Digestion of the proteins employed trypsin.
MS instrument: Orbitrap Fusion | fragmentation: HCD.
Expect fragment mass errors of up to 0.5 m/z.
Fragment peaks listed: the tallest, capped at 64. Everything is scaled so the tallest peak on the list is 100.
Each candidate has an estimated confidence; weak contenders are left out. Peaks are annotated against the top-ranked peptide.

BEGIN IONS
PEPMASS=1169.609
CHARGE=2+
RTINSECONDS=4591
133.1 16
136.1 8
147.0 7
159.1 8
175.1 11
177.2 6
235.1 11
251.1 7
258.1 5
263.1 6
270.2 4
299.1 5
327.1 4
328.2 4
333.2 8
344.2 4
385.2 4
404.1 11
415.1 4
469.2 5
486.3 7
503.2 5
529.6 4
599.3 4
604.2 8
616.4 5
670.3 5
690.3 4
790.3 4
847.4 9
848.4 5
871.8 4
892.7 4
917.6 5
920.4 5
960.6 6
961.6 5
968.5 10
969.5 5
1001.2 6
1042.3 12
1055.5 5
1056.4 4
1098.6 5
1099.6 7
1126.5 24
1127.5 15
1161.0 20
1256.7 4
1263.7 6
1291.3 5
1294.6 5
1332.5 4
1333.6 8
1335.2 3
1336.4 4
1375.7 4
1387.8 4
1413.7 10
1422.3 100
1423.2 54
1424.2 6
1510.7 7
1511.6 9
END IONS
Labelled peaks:
175.1 → y(1)
616.4 → y(5)
1263.7 → y(11)
159.1 → b(2)
344.2 → b(4)
415.1 → b(5)
486.3 → b(6)
670.3 → b(8)
1332.5 → b(14)
1375.7 → y(12)-NH3
327.1 → b(4)-NH3
469.2 → b(6)-NH3
136.1 → imm(Y)
Peptide call: ASNAAAIALYESLGFNEATIRR (fairly confident)
Mods: none; Calculated monoisotopic mass: 2337.2077 Da; Cleavages seen: 9 of 21; Neutral mass: 2337.203 Da; Order not shown by the fragments: A1-S2, N3-A4, I7-A8, L9-E11, S12-G14, F15-E17, A18-R21